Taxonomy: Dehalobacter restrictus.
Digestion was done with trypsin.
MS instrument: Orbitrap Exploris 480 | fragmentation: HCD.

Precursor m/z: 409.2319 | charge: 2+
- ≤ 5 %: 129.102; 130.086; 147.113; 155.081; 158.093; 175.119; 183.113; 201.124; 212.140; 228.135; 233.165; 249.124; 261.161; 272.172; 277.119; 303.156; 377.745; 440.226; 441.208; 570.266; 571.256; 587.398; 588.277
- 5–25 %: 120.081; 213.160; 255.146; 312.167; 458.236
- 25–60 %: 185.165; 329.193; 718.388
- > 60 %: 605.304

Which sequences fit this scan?
VLFEGPR (very strong)

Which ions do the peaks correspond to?
y1+ (175.119); y2+ (272.172); y3+ (329.193); y4+ (458.236); y5+ (605.304); y5++ (303.156); y6+ (718.388); b2+ (213.160); y1-NH3+ (158.093); y2-NH3+ (255.146); y3-NH3+ (312.167); y4-H2O+ (440.226); y4-NH3+ (441.208); y5-NH3+ (588.277); a2+ (185.165); int(GP) (155.081); int(LF-CO) (233.165); int(FE-CO) (249.124); int(LF) (261.161); int(FE) (277.119); F immonium (120.081)

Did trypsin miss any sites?
No.

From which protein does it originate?
Phosphate propanoyltransferase (pduL, A0A857DK33), residues 144 to 150.